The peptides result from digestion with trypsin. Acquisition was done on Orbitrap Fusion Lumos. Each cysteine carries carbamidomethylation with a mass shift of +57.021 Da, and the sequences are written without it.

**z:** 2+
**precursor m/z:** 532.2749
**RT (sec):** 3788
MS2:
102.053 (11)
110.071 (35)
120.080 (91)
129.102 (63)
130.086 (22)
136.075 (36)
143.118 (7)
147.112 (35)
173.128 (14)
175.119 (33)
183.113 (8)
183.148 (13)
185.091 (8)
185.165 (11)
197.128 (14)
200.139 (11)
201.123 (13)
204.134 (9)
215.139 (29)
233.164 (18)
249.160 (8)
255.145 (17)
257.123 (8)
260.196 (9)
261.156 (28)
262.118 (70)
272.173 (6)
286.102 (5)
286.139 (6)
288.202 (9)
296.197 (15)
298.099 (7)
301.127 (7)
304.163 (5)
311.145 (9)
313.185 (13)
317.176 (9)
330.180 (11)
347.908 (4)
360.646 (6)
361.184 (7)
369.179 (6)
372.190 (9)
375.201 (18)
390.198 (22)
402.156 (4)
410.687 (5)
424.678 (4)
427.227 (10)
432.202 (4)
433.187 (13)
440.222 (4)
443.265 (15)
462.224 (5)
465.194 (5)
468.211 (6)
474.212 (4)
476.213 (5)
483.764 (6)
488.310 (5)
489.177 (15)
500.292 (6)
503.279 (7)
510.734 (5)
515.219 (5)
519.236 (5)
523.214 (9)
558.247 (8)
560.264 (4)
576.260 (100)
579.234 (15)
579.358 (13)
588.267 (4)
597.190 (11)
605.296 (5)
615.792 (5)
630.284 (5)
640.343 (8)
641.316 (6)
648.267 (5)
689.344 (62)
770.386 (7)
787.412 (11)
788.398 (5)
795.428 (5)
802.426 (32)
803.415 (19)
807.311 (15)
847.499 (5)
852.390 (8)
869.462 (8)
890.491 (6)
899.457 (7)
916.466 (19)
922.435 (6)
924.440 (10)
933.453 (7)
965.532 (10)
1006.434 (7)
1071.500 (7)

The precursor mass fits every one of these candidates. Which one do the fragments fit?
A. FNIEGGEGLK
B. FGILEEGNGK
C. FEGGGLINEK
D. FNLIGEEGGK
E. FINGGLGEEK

D, peptide FNLIGEEGGK. Count of matched b and y ions: 8 for A, 5 for B, 5 for C, 11 for D and 7 for E.

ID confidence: firm
Identified fragments: immonium F (120.080) | y1-H2O (129.102) | y1-NH3 (130.086) | y1 (147.112) | y2 (204.134) | y3 (261.156) | b2 (262.118) | y4-H2O (372.190) | b3 (375.201) | y4 (390.198) | y5 (519.236) | y6-H2O (558.247) | y6 (576.260) | y7 (689.344) | y8 (802.426) | y9-NH3 (899.457) | y9 (916.466)